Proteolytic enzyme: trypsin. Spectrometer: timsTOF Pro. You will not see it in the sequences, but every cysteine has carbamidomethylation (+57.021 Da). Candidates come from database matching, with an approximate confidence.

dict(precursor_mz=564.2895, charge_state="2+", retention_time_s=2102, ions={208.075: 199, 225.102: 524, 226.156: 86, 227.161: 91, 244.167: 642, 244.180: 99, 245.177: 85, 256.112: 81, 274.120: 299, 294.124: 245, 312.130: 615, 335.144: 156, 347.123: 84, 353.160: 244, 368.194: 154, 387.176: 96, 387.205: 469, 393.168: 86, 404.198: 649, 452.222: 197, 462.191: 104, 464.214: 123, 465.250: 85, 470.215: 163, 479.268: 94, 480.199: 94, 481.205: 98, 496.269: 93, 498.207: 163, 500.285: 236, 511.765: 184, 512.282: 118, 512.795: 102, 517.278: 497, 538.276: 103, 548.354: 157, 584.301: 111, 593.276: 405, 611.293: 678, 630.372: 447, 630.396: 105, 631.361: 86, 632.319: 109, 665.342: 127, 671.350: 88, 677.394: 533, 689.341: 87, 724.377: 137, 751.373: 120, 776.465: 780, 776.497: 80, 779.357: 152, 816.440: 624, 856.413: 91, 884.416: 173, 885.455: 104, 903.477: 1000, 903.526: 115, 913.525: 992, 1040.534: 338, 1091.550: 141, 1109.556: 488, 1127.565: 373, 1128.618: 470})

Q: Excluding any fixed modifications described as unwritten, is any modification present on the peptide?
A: No, none to report.

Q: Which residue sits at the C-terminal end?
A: K, lysine.

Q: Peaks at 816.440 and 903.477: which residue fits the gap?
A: Peak-to-peak difference 87.037; matches serine (S), residue mass 87.032.

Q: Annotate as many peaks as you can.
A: y7 = 903.477, b5 = 611.293, y3 = 404.198, y2 = 244.167, y6 = 816.440, b3 = 312.130, b2 = 225.102, y4 = 517.278, internal-SWL = 387.205, y5 = 630.372, b5-H2O = 593.276, precursor = 1127.565, y8 = 1040.534, internal-SW = 274.120, b3-H2O = 294.124, internal-SWLL = 500.285, y8-H2O^2+ = 511.765, b7 = 884.416, b4 = 498.207, a4 = 470.215, b6 = 724.377, y7-H2O = 885.455, y3-NH3 = 387.176, b4-H2O = 480.199, a7 = 856.413, y2-H2O = 226.156

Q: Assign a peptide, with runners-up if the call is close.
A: SHSWLLCPK
Est. probability: 99%
Runners-up: nothing close